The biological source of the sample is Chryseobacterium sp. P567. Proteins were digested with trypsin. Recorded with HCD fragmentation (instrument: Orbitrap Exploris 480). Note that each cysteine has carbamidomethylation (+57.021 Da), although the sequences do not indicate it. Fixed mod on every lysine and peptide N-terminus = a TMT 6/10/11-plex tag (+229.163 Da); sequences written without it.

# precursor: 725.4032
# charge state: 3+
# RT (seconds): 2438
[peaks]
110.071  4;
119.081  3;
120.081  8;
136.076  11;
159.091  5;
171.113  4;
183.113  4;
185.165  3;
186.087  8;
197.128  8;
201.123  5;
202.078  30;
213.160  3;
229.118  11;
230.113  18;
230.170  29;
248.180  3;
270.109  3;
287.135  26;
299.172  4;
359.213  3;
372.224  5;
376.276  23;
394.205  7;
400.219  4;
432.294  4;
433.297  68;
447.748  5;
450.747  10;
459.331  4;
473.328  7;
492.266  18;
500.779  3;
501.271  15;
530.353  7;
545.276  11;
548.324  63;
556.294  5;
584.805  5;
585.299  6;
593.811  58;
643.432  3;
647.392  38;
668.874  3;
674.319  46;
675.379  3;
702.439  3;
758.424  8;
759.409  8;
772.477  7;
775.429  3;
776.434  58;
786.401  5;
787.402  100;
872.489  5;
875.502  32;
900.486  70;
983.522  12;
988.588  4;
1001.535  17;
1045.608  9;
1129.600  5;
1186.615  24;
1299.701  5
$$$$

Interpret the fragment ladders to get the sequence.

The neutral mass of the precursor (m/z 725.4032, 3+) is 2173.188 Da.

y series, C-terminal end first, starting from the mass of water plus a proton (19.018):
y1 376.276: +357.258 = K(+229.16)
y2 433.297: +57.021 = G
y3 548.324: +115.027 = tentatively D
y4 647.392: +99.068 = V
y5 776.434: +129.042 = E
y6 875.502: +99.068 = V
y7 988.588: +113.086 = L/I
y8 1045.608: +57.020 = G
Delta (MH+ - last y): 1128.59 = unidentified residues

The b ions, taken from the N-terminus, build up from a proton (1.007):
b1 359.213: +358.206 = E with the terminal +229.16
b 545.276: +186.063 = possibly W, or A + D, or E + G (order not shown)
b 674.319: +129.043 = E
b 787.402: +113.083 = L/I
b 900.486: +113.084 = L/I
b 1001.535: +101.049 = T
b 1129.600: +128.065 = Q
b 1186.615: +57.015 = G
b 1299.701: +113.086 = L/I

Reading, N- to C-terminus: E[gap 186.063]ELLTQGLVEV[gap 115.027]GK (unresolved stretches are given as masses). Leu and Ile weigh the same, so both are written L.

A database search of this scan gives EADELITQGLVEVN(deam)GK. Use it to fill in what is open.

186.063 Da is AD, whose residues add up to 186.064.
115.027 Da is N(deam), whose residues add up to 115.027.
Peptide mass: 2173.188 Da (calculated).

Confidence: firm
Fragment annotation:
171.11  internal GL
185.17  internal LV-CO
186.09  internal QG
201.12  internal VE-CO
213.16  internal LV
229.12  internal VE
230.11  internal TQ
230.17  intact tag
287.14  internal TQG
299.17  internal QGL
359.21  b1
376.28  y1
400.22  internal ITQG
433.30  y2
545.28  b3
548.32  y3
647.39  y4
674.32  b4
758.42  y5-H2O
759.41  y5-NH3
776.43  y5
787.40  b5
872.49  a6
875.50  y6
900.49  b6
983.52  b7-H2O
988.59  y7
1001.54  b7
1045.61  y8
1129.60  b8
1186.62  b9
1299.70  b10